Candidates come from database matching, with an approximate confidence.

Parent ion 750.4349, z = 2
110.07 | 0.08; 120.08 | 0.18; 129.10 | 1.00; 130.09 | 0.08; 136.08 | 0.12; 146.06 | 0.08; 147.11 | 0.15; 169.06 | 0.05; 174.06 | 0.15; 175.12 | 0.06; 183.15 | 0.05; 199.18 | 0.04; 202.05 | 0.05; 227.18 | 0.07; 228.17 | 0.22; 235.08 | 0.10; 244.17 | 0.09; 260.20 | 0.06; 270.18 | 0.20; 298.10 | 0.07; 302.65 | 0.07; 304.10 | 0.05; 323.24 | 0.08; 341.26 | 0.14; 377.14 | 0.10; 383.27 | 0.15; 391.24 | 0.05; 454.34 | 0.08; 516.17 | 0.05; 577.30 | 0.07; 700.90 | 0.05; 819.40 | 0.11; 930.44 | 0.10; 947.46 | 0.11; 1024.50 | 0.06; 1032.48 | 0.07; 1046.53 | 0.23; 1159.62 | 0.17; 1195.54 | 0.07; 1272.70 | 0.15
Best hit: VKLLVQNQGEMLK
Confidence: 99%
PTMs: none
Chemical formula: C66H118N18O19S
Precursor mass error: +0.7 ppm
Cleavages seen: 10 of 12
Source protein: ADP/ATP translocase (A0A068Y8Z3)
Species: Echinococcus multilocularis
Order taken from the database: N7-Q8, G9-E10
Marked peaks:
110.07 | 0.08 [?]; 120.08 | 0.18 [?]; 129.10 | 1.00 [y1-18]; 130.09 | 0.08 [y1-17]; 136.08 | 0.12 [?]; 146.06 | 0.08 [?]; 147.11 | 0.15 [y1]; 169.06 | 0.05 [?]; 174.06 | 0.15 [?]; 175.12 | 0.06 [?]; 183.15 | 0.05 [?]; 199.18 | 0.04 [?]; 202.05 | 0.05 [?]; 227.18 | 0.07 [?]; 228.17 | 0.22 [b2]; 235.08 | 0.10 [?]; 244.17 | 0.09 [?]; 260.20 | 0.06 [y2]; 270.18 | 0.20 [?]; 298.10 | 0.07 [?]; 302.65 | 0.07 [?]; 304.10 | 0.05 [?]; 323.24 | 0.08 [b3-18]; 341.26 | 0.14 [b3]; 377.14 | 0.10 [?]; 383.27 | 0.15 [?]; 391.24 | 0.05 [y3]; 454.34 | 0.08 [b4]; 516.17 | 0.05 [?]; 577.30 | 0.07 [y5]; 700.90 | 0.05 [y12^2]; 819.40 | 0.11 [y7]; 930.44 | 0.10 [y8-17]; 947.46 | 0.11 [y8]; 1024.50 | 0.06 [?]; 1032.48 | 0.07 [?]; 1046.53 | 0.23 [y9]; 1159.62 | 0.17 [y10]; 1195.54 | 0.07 [?]; 1272.70 | 0.15 [y11]

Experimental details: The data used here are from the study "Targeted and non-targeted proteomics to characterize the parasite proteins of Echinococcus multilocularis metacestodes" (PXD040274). This sample is of Echinococcus multilocularis origin. Conditions of this sample: material: metacestode vesicle tissue; method: nanoLC C18, Q Exactive, data-dependent label-free. The protein sample was treated with trypsin for digestion. Fragmentation = HCD.